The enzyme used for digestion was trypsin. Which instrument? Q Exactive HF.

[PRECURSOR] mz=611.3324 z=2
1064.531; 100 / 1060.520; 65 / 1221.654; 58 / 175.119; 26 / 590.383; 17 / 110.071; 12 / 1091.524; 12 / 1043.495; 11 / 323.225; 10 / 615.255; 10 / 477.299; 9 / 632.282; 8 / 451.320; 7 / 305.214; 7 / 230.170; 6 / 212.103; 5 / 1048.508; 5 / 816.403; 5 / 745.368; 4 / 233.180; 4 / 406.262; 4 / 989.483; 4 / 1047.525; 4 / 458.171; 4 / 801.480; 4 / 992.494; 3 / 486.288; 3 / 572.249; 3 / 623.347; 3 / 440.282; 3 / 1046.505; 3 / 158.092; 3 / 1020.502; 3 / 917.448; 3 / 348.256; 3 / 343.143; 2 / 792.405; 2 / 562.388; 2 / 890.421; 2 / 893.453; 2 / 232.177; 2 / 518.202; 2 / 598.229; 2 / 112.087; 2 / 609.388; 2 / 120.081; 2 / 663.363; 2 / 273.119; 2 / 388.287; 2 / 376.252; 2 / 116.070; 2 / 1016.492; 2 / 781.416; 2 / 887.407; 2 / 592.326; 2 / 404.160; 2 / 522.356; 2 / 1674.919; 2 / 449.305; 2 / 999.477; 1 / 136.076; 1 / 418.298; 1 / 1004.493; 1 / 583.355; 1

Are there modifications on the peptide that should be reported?
Affirmative: a TMTpro tag on the N-terminus.

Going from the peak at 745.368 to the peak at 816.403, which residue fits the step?
The difference is 71.035, which corresponds to alanine (A), residue mass 71.037.

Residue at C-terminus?
It is arginine (R).

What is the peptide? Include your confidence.
[TMTpro]-TALPNMDR
P(correct): 90%
Also possible: [TMTpro]-TAIPNMDR [10%]

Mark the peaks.
112.087 (Imm-R-NH3), 158.092 (y1-NH3), 175.119 (y1), 273.119 (y2-NH3), 305.214 (tag ion), 343.143 (int. PNM), 404.160 (y3-NH3), 406.262 (b1), 449.305 (a2), 458.171 (int. PNMD), 477.299 (b2), 518.202 (y4-NH3), 562.388 (a3), 590.383 (b3), 615.255 (y5-NH3), 632.282 (y5), 745.368 (y6), 801.480 (b5), 816.403 (y7), 1221.654 (prec)

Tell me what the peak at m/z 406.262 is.
The peak at m/z 406.262 is the ion b1, which here means the first residue (T), charge 1+.

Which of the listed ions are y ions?
y1, y5, y6 and y7.

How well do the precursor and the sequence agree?
theoretical_mz=611.3327; error=-0.4 ppm.

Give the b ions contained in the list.
b1, b2, b3 and b5.